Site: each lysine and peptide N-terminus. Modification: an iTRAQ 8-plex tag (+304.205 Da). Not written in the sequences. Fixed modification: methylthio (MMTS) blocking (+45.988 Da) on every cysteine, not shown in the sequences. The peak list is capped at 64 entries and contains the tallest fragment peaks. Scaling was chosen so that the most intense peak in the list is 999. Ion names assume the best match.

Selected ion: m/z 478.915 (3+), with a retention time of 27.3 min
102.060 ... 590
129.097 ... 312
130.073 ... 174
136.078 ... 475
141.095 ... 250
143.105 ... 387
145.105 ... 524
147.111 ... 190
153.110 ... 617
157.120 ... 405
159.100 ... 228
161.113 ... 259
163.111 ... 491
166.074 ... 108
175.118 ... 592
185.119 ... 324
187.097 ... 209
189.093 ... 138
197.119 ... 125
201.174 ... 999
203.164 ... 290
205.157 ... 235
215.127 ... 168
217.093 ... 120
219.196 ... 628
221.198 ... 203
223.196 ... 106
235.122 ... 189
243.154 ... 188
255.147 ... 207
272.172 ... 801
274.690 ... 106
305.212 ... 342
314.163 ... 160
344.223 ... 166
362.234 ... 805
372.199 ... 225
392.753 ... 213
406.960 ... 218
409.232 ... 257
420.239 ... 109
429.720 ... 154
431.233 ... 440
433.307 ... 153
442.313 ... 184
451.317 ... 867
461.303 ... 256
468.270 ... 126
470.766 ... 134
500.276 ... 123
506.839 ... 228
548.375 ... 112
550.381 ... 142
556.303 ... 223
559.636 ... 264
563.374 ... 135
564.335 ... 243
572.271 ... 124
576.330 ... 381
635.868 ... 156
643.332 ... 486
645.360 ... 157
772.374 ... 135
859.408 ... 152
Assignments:
175.118	y(1)+ +R
272.172	y(2)+ +P
409.232	y(3)+ +H
556.303	y(4)+ +F
643.332	y(5)+ +S
772.374	y(6)+ +E
859.408	y(7)+ +S
362.234	b(1)+ +G
461.303	b(2)+ +V
576.330	b(3)+ +D
255.147	y(2)-NH3+
433.307	a(2)+
305.212	intact tag
Shortlist:
- GVDSESFHPR (confidence 99%)
Chemical formula: C55[13C]7H95N18[15N]O20
Cleavages seen: 9 of 9

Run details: Organisms in this study: Lupinus albus and Lupinus mutabilis. Recorded for this sample: material: embryonic axes; time: 96 h in vitro culture; medium: Heller medium. The peptides result from digestion with trypsin. Instrument for these spectra: Q Exactive.